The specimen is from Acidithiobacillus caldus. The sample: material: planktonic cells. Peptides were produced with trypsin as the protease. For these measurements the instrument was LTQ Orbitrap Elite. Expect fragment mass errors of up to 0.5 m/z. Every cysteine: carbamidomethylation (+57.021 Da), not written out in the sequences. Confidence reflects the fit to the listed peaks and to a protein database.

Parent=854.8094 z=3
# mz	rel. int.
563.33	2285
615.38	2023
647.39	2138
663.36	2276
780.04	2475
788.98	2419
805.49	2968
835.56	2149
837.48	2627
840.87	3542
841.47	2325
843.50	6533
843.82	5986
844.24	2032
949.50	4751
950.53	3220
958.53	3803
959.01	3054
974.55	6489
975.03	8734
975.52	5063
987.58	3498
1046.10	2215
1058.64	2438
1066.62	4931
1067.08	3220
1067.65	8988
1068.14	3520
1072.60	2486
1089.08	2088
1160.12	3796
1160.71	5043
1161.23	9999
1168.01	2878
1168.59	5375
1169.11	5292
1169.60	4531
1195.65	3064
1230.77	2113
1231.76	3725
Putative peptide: (+43.01)-KVAIIGQSFPFTPIANPAYFIPK
Confidence in the match: 0.30
Observed mass: 2561.406 Da
Labelled peaks:
835.56 y7
949.50 y8
950.53 y8 iso1
987.58 b9
1160.12 b21++
1230.77 y11
1231.76 b11